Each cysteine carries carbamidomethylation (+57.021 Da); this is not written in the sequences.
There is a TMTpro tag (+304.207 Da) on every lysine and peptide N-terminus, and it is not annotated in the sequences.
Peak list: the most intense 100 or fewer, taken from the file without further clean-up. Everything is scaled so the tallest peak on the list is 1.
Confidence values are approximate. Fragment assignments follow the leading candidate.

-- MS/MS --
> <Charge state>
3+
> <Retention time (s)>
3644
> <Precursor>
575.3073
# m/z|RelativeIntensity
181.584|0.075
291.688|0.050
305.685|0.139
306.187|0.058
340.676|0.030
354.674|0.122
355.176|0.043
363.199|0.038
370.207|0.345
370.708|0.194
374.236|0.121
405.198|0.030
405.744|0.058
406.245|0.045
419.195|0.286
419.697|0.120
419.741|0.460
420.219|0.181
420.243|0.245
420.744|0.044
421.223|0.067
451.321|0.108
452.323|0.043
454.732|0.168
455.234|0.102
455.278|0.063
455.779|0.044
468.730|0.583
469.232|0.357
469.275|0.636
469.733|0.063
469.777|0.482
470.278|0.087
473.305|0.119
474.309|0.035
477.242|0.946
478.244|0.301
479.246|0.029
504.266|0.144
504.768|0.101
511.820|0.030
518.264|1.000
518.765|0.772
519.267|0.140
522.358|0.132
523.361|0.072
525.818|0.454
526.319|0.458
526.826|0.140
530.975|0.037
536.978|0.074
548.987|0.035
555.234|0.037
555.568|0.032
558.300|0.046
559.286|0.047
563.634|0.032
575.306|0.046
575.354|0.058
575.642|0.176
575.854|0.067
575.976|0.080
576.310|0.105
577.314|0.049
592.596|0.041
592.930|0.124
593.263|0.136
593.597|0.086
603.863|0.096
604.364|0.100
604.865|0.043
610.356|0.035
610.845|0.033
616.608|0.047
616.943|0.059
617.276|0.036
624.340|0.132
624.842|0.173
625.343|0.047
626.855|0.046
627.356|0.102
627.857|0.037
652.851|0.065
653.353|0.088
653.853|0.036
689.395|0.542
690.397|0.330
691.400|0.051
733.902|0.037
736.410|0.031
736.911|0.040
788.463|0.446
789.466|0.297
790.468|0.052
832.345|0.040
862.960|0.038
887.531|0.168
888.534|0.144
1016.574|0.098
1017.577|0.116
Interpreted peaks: {"363.199": "y(3)", "420.219": "y(4)", "477.242": "y(5)", "689.395": "y(7)", "788.463": "y(8)", "887.531": "y(9)", "1016.574": "y(10)", "626.855": "y(12)^2", "354.674": "b(3)^2", "419.195": "b(4)^2", "468.730": "b(5)^2", "518.264": "b(6)^2", "624.340": "b(8)^2", "652.851": "b(9)^2", "558.300": "y(6)-18", "559.286": "y(6)-17", "473.305": "b(2)-98", "305.685": "b(3)-98^2", "370.207": "b(4)-98^2", "419.741": "b(5)-98^2", "469.275": "b(6)-98^2", "525.818": "b(7)-98^2", "603.863": "b(9)-98^2", "575.306": "precursor^3", "306.187": "b(3)-98^2 isotope", "355.176": "b(3)^2 isotope", "370.708": "b(4)-98^2 isotope", "419.697": "b(4)^2 isotope", "420.243": "b(5)-98^2 isotope", "420.744": "b(5)-98^2 2nd isotope", "421.223": "y(4) isotope", "469.232": "b(5)^2 isotope", "469.733": "b(5)^2 2nd isotope", "469.777": "b(6)-98^2 isotope", "470.278": "b(6)-98^2 2nd isotope", "474.309": "b(2)-98 isotope", "478.244": "y(5) isotope", "479.246": "y(5) 2nd isotope", "518.765": "b(6)^2 isotope", "519.267": "b(6)^2 2nd isotope", "526.319": "b(7)-98^2 isotope", "604.364": "b(9)-98^2 isotope", "604.865": "b(9)-98^2 2nd isotope", "624.842": "b(8)^2 isotope", "625.343": "b(8)^2 2nd isotope", "653.353": "b(9)^2 isotope", "653.853": "b(9)^2 2nd isotope", "690.397": "y(7) isotope", "691.400": "y(7) 2nd isotope", "789.466": "y(8) isotope", "790.468": "y(8) 2nd isotope", "888.534": "y(9) isotope", "1017.577": "y(10) isotope"}
Putative peptide: S[Phospho]VHEVVLVGGSTR (prob. 99%)
Calculated mass: 1722.8990 Da
Error: +0.6 ppm
Matched intensity: 79%
Protein: Heat shock 70 kDa protein (P11144)
Location: 343-355
Neutral mass: 1722.900 Da

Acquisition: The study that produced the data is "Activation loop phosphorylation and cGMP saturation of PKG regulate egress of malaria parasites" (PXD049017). Biological source: Plasmodium falciparum 3D7. The study examines how stimulation loop phosphorylation (T695) and cGMP binding regulate the Plasmodium falciparum cGMP-dependent protein kinase PKG during egress. Schizonts from a PKG-GFP control line and rapamycin-treated T695A and T695E mutant lines were synchronised with compound 2, released for 15 minutes, and profiled by TMTpro 18-plex phosphoproteomics. All conditions are mixed in each run. Recorded for this sample: strain: 3D7; material: schizonts; treatment: compound 2 for 2 h then washout for 15 min; extract: phosphopeptides (SMOAC TiO2 and Fe-NTA), high pH reversed-phase fraction; tmt mix: PKG-GFP control, pkg T695A and pkg T695E lines (rapamycin treated), 3 biological x 2 technical replicates; fraction: 4. The protease here was trypsin. Instrument used: Orbitrap Eclipse. Fragmentation used: CID.